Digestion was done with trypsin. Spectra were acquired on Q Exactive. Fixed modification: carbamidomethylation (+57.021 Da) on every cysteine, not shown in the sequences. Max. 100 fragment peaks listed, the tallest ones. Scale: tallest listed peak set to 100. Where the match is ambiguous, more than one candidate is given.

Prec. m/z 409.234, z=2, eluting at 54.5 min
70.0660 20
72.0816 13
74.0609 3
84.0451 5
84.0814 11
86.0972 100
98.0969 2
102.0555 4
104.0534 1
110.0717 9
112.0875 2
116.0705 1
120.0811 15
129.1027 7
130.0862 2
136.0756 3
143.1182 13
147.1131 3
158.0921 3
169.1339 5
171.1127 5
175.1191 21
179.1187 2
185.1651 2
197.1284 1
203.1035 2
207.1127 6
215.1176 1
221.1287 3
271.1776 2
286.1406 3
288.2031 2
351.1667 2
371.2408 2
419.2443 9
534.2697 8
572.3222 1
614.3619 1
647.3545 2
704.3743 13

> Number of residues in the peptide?
Residues: 7.

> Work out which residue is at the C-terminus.
The residue is arginine (R).

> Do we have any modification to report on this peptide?
None to report.

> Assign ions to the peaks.
y_1 175.1191; y_2 288.2031; y_3 419.2443; y_4 534.2697; y_5 647.3545; y_6 704.3743; b_2 171.1127; y_1-NH3 158.0921; y_2-NH3 271.1776; a_2 143.1182; int. GLD 286.1406; imm L/I 86.0972; imm M 104.0534; imm R-NH3 112.0875

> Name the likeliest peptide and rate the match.
LGLDMLR (prob. 99%)

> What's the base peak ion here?
The peak at m/z 86.0972 is imm L/I: the immonium ion of leucine or isoleucine.

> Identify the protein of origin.
Uncharacterized protein (Q9LHM0), residues 676 to 682; number of other genes with the same peptide: 6.

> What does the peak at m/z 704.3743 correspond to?
Peak at m/z 704.3743, assigned y_6: the last 6 residues (GLDMLR), charge 1+.

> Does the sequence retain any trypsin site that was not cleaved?
Count: 0.